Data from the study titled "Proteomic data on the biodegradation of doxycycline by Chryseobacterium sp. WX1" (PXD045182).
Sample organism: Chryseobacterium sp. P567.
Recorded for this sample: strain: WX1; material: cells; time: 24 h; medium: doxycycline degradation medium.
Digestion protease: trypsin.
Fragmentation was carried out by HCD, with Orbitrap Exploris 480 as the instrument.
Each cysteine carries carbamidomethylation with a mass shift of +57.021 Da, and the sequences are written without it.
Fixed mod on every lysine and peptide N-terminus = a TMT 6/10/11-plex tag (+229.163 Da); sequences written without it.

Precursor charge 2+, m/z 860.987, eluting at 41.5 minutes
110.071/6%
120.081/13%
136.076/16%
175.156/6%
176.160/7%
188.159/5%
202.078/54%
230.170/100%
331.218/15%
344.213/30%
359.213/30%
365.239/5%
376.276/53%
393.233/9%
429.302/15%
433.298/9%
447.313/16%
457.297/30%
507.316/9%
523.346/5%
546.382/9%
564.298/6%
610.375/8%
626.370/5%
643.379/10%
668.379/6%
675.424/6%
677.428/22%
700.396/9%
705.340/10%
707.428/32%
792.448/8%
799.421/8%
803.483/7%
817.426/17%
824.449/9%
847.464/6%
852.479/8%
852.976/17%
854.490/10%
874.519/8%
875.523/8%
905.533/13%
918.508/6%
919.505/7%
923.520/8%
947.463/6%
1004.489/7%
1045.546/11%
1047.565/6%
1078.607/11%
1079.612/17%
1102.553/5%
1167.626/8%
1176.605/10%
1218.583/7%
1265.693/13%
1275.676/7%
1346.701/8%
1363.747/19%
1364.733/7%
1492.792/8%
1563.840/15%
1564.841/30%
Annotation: y1 +K at 376.28; y2 +A at 447.31; y3 +V at 546.38; y4 +E at 675.42; y5 +Q at 803.48; y6 +A at 874.52; y8 +GF at 1078.61; b1 +N at 344.21; b2 +L at 457.30; b3 +W at 643.38; b4 +G at 700.40; b5 +F at 847.46; b6 +A at 918.51; a2 at 429.30; precursor-17^2+ at 852.48; F immonium at 120.08; intact tag at 230.17; y6 13C at 875.52; b6 13C at 919.51
Proposed sequence: NLWGFAQEVAK, probability 0.90
Mods: only the fixed ones
Share of listed intensity explained: 39%
Backbone bonds with an ion: 10 of 10
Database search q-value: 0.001
Precursor neutral mass: 1719.959 Da
Looks chimeric with: AM[Oxidation]EQIEGVDYSEMFPSFK, 3+, precursor 861.42. Ions: y2 at 523.35; y3 at 610.38; b4 at 705.34; y4 at 707.43; b7 at 1004.49; b9 at 1218.58